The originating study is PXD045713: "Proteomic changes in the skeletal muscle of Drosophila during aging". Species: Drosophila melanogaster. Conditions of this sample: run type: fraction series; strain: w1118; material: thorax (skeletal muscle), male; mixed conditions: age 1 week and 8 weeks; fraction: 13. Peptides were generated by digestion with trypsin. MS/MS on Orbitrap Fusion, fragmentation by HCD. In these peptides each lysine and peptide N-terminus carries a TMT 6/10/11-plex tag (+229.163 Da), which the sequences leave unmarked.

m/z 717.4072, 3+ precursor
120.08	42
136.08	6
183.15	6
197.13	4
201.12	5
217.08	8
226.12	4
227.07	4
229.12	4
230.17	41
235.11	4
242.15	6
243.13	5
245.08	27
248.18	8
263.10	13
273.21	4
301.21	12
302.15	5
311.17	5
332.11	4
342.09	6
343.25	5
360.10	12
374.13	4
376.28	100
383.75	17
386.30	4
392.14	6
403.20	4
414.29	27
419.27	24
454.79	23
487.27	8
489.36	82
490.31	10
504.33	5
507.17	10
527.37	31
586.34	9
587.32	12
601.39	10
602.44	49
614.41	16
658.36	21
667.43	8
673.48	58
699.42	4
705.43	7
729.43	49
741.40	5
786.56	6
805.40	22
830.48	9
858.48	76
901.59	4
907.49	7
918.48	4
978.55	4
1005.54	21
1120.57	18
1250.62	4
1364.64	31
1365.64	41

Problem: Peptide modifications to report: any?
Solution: No.

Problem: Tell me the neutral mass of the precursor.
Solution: Taking the proton mass 1.00728 off the m/z and then multiplying by 3 gives 2149.200 Da.

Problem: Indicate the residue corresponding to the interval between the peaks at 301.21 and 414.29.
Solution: The gap is 113.08, which matches leucine or isoleucine (L/I), residue mass 113.08.

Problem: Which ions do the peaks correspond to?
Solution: 376.28 (y1), 489.36 (y2), 602.44 (y3), 673.48 (y4), 786.56 (y5), 901.59 (y6), 301.21 (b1), 414.29 (b2), 527.37 (b3), 614.41 (b4), 729.43 (b5), 858.48 (b6), 1005.54 (b7), 1120.57 (b8), 1364.64 (b10), 273.21 (a1), 386.30 (a2), 830.48 (a6), 201.12 (LS internal), 217.08 (DE-CO internal), 227.07 (DE-H2O internal), 229.12 (DI internal), 235.11 (FD-CO internal), 245.08 (DE internal), 263.10 (FD internal), 332.11 (SDE internal), 342.09 (DED-H2O internal), 360.10 (DED internal), 374.13 (DEF-H2O internal), 392.14 (DEF internal), 507.17 (DEFD internal), 120.08 (F immonium), 230.17 (tag ion), 1365.64 (b10 iso1)

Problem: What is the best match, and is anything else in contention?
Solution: AILSDEFDEDIALIK - almost certain, 99%

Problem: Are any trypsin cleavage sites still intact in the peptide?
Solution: Missed sites: 0.

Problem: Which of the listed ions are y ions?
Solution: y1, y2, y3, y4, y5 and y6.

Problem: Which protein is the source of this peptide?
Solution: LD07624p (Dmel\CG10927, Q7K157), residues 26 to 40.